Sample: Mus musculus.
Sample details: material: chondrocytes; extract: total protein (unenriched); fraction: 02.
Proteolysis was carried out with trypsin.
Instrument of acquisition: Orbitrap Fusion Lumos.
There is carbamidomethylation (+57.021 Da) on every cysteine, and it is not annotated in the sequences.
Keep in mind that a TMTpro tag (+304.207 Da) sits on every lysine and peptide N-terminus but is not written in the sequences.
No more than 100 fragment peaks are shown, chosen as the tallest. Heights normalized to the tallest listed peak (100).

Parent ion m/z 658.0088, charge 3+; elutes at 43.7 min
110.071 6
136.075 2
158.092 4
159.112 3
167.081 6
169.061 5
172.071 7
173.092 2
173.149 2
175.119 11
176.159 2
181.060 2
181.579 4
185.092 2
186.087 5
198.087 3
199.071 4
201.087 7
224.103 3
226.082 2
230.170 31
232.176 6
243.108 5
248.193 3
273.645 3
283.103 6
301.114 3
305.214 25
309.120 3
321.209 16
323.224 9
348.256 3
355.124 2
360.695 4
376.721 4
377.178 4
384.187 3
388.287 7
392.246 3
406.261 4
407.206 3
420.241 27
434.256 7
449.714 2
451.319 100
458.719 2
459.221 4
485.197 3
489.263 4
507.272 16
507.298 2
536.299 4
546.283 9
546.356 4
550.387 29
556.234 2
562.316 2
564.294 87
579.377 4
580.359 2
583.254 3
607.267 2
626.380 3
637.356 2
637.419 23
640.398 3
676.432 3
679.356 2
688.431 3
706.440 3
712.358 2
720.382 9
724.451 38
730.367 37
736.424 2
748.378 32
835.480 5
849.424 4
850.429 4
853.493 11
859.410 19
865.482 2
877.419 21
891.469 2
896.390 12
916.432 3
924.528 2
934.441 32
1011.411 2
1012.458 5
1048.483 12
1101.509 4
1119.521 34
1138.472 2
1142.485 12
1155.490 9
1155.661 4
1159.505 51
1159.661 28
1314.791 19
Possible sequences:
* DSGPSEGNAESSVK - firm, 99%
Modifications: only the fixed ones | Elemental formula: C69[13C]14H136N18[15N]4O32 | Mass error: +0.2 ppm | Cleavages seen: 12 of 13 | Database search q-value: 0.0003
Peaks accounted for:
451.319,y1
564.294,b3
724.451,y4
730.367,b5-H2O
1119.521,b9
748.378,b5
934.441,b7
550.387,y2
420.241,b1
305.214,tag ion
637.419,y3
877.419,b6
859.410,b6-H2O
507.272,b2
1048.483,b8
853.493,y5
546.283,b3-H2O
720.382,a5
172.071,internal GN
201.087,internal AE
167.081,internal PS-H2O
283.103,internal EGN-H2O
186.087,internal NA
243.108,internal GNA
835.480,y5-H2O
536.299,a3
489.263,b2-H2O
158.092,internal NA-CO
850.429,a6 iso1
1101.509,b9-H2O
849.424,a6
485.197,internal PSEGN
916.432,b7-H2O
706.440,y4-H2O
301.114,internal EGN
392.246,a1
924.528,y6
185.092,internal PS
173.092,internal AE-CO
556.234,internal PSEGNA